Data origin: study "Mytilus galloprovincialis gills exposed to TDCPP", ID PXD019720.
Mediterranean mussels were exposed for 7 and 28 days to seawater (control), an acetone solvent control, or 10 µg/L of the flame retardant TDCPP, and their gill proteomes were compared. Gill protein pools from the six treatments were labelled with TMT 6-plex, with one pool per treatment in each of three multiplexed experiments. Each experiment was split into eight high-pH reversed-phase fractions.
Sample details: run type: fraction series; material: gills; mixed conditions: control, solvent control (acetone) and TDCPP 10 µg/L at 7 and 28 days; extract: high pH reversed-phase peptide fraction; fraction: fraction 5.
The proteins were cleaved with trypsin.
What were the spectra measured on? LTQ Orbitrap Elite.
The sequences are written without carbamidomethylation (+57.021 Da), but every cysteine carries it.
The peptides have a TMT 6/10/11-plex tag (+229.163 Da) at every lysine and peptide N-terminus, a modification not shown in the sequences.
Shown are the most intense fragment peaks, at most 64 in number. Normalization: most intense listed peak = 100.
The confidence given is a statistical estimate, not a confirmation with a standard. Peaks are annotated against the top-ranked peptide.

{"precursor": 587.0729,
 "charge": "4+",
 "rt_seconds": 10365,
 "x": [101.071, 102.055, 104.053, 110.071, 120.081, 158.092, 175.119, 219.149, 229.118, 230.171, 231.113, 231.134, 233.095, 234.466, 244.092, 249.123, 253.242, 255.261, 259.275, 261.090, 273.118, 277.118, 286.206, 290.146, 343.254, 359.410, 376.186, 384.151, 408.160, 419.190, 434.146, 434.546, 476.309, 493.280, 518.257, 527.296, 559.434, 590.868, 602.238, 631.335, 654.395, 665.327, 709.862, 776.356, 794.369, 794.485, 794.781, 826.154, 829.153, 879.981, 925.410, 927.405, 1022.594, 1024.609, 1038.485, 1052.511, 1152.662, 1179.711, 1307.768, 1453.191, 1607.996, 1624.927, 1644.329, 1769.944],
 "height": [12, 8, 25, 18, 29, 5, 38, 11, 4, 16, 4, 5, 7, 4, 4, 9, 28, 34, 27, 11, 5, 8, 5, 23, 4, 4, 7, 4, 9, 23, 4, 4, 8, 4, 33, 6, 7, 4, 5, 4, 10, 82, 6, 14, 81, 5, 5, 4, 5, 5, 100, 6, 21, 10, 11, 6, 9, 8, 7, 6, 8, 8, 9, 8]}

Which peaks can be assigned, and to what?
y1 +R: 175.119
y2 +D: 290.146
y3 +E: 419.190
y4 +V: 518.257
y5 +F: 665.327
y6 +E: 794.369
y7 +M: 925.410
y8 +I: 1038.485
b1 +L: 343.254
b4 2+ +KHN: 476.309
b6 +ID: 1179.711
b7 +Q: 1307.768
b7 2+: 654.395
y1-NH3: 158.092
y2-NH3: 273.118
y6-H2O: 776.356
int ID: 229.118
int ME-CO: 233.095
int DQ: 244.092
int EF-CO: 249.123
int ME: 261.090
int EF: 277.118
int EFV: 376.186
int MEF: 408.160
imm Q: 101.071
imm E: 102.055
imm M: 104.053
imm H: 110.071
imm F: 120.081
whole tag: 230.171

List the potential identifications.
LKHNIDQIMEFVEDR
Confidence in the match: 0.99
Other contenders: none close

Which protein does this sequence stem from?
Cytochrome P450, family 2, subfamily J (MGAL_10B006431, A0A8B6BHW6), residues 241 to 255; it is shared, with other genes numbering 1.

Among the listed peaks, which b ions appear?
b1, b4, b6 and b7.

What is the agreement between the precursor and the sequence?
Compared with the calculated m/z (587.0727), the error amounts to +0.4 ppm.

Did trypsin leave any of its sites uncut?
1 found, after K2.